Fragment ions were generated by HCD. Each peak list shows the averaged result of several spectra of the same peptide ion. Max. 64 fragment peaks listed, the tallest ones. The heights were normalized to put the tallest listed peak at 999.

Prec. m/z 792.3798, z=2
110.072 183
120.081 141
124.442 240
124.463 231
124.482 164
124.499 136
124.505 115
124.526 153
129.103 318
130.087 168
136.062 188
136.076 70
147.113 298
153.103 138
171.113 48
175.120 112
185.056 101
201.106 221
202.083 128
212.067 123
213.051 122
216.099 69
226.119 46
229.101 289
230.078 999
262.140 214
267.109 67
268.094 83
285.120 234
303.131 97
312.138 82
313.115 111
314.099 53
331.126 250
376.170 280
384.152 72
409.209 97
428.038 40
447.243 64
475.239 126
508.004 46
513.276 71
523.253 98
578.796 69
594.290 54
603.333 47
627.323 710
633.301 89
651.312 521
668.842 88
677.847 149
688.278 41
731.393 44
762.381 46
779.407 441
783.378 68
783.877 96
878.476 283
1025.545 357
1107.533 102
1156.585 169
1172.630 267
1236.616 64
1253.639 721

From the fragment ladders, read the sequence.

Precursor (2+) at m/z 792.3798: neutral mass 1582.745 Da.

y series, read from the C-terminus, beginning at water plus a proton (19.018):
y1 147.113: +128.095 = K
y2 262.140: +115.027 = D
y3 409.209: +147.069 = F
y4 523.253: +114.044 = N
y5 594.290: +71.037 = A
y6 651.312: +57.022 = G
y7 779.407: +128.095 = K
y8 878.476: +99.069 = V
y9 1025.545: +147.069 = F
y10 1156.585: +131.040 = M
y11 1253.639: +97.054 = P
Going from the last y ion to the whole peptide (MH+): 330.11 = a gap, not read here

b ladder from the N-terminus, baseline proton = 1.007:
b2 230.078: +229.071 = maybe D + N; order not shown
b3 331.126: +101.048 = T

That gives <gap 229.071>TPMFVKGANFDK; these steps do not settle the rest.

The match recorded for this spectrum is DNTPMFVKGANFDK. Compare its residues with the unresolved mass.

229.071: DN, 229.070 by calculation
The whole peptide comes to 1582.745 Da, against 1582.745 measured.

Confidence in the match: very strong, 99%
Assigned peaks:
230.078: b2+
1253.639: y11+
627.323: y11++
651.312: y6+
779.407: y7+
1025.545: y9+
129.103: y1-H2O+
147.113: y1+
229.101: internal-PM
878.476: y8+
376.170: internal-PMF
331.126: b3+
201.106: internal-PM-CO
262.140: y2+
1156.585: y10+
130.087: y1-NH3+
677.847: y12++
120.081: immonium F
202.083: a2+
475.239: internal-PMFV
212.067: b2-H2O+
213.051: b2-NH3+
313.115: b3-H2O+
523.253: y4+
303.131: a3+
409.209: y3+
783.877: precursor-H2O++ iso1
633.301: y6-H2O+
668.842: y12-H2O++
513.276: y9++
578.796: y10++
216.099: internal-NT
783.378: precursor-H2O++
1236.616: y11-NH3+
594.290: y5+
314.099: b3-NH3+
603.333: internal-PMFVK
762.381: y7-NH3+
688.278: b6-H2O+